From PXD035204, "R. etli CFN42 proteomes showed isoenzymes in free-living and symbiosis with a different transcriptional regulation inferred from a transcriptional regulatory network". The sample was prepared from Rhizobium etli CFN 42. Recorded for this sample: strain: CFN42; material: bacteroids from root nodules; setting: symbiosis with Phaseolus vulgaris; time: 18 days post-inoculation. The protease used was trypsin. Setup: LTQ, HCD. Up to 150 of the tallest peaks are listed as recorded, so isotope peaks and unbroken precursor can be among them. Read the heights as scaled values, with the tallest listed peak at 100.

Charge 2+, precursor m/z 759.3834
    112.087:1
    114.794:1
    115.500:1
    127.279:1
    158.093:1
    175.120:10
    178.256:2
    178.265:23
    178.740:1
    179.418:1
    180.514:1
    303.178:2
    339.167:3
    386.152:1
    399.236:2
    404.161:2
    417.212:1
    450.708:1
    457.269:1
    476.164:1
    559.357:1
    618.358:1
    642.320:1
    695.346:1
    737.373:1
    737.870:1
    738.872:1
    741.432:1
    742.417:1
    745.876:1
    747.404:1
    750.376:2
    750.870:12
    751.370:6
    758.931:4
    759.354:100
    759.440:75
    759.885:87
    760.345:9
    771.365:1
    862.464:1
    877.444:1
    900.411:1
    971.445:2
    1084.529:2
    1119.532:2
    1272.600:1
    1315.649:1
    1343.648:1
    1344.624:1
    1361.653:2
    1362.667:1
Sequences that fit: {"RIENEEEAISTAR": "99%"}
Mass error: +2.7 ppm; Cleavages seen: 9 of 12; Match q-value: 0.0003; Protein: FMNH2-dependent monooxygenase protein (RHE_CH03363, Q2K4W0); Position in protein: 17-29; Taxon: Rhizobium etli
What each peak is: y1 +R = 175.120; y6 = 618.358; y7 +E = 747.404; y10 +NEE = 1119.532; y12 +IE = 1361.653; b3 +RIE = 399.236; b5 +NE = 642.320; b6 +E = 771.365; b7 +E = 900.411; b7²⁺ = 450.708; b8 +A = 971.445; b9 +I = 1084.529; b11 +ST = 1272.600; b12 +A = 1343.648; y1-NH3 = 158.093; y4-NH3 = 417.212; y12-NH3 = 1344.624; a12 = 1315.649; precursor-H2O²⁺ = 750.376; precursor-NH3²⁺ = 750.870; imm. R-NH3 = 112.087; precursor-NH3²⁺+i = 751.370; y12+i = 1362.667